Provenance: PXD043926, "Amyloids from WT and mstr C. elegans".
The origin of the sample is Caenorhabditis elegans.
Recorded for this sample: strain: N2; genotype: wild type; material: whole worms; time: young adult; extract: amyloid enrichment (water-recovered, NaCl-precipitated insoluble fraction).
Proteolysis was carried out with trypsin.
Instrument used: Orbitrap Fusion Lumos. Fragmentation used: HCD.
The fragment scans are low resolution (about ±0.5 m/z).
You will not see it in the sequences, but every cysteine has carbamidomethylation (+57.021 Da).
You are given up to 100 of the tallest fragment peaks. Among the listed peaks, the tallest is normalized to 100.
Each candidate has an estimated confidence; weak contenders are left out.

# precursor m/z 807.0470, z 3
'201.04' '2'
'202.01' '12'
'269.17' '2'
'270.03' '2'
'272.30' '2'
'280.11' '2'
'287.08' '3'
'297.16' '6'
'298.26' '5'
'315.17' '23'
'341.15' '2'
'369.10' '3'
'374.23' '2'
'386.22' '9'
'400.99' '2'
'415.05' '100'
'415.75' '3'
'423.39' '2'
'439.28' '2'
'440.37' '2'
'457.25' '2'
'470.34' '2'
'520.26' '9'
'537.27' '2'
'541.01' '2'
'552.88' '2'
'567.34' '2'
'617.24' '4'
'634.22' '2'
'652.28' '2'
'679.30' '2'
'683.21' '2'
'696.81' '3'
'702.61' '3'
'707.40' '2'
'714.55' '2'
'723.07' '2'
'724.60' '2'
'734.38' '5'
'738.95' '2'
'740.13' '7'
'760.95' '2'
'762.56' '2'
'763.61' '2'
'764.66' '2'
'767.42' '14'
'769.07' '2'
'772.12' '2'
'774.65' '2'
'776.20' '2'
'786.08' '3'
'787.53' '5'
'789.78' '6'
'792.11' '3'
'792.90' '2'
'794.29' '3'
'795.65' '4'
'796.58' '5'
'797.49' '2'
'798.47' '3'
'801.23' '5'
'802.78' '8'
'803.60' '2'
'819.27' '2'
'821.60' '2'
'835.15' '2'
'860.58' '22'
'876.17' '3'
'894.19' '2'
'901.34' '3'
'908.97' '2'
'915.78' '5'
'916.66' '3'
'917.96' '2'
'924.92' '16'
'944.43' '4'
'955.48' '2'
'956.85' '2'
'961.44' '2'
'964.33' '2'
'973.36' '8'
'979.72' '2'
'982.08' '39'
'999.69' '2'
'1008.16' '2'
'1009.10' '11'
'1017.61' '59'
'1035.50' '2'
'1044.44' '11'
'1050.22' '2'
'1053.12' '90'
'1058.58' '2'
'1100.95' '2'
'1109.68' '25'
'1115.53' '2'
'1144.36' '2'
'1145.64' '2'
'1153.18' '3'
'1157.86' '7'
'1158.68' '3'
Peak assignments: 520.26 y4, 738.95 y12++, 767.42 y13++, 860.58 y14++, 924.92 y15++, 982.08 y16++, 1017.61 y17++, 1053.12 y18++, 1109.68 y19++, 1153.18 y20++, 202.01 b2, 315.17 b3, 386.22 b4, 297.16 b3-H2O, 287.08 a3, 973.36 y16-H2O++ or y16-NH3++, 1044.44 y18-NH3++ or y18-H2O++
Interpretation: NSLAANEWGNEEREGKNPFEK
Confidence: high
Alternatives: none found
Mods: none; Monoisotopic mass: 2418.1200 Da; Precursor error: -0.3 ppm; Share of listed intensity explained: 52%; Backbone bonds with an ion: 10 of 20; Taxon: Caenorhabditis elegans; Precursor neutral mass: 2418.119 Da; Order taken from the database: N10-N17, P18-K21